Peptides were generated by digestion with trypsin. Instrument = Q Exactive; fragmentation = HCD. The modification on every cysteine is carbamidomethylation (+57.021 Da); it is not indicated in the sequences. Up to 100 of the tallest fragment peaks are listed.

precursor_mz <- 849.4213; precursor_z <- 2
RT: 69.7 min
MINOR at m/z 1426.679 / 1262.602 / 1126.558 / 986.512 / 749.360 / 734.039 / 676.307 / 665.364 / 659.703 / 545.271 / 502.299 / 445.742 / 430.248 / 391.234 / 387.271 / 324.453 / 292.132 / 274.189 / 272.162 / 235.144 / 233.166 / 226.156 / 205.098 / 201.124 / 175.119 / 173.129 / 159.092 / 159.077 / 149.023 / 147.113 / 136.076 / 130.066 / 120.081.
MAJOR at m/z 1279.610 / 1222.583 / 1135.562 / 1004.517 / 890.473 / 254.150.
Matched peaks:
- y1+, 175.119
- y2+, 274.189
- y3+, 387.271
- y4+, 502.299
- y5+, 665.364
- y7+, 890.473
- y7++, 445.742
- y8+, 1004.517
- y9+, 1135.562
- y10+, 1222.583
- y11+, 1279.610
- y12+, 1426.679
- b2+, 159.077
- b3+, 272.162
- y8-H2O+, 986.512
- b3-H2O+, 254.150
- b6-H2O+, 545.271
- b7-H2O+, 676.307
- int(FG), 205.098
- int(QY), 292.132
- imm. F, 120.081
- imm. Y, 136.076
Top candidate: GTLFGSMNPQYDIVR
How sure: almost certain
Alternatives: none in contention
Modifications: none; Calculated monoisotopic mass: 1696.8243 Da; Mass error: +2.2 ppm; Matched intensity: 86%; Neutral mass: 1696.828 Da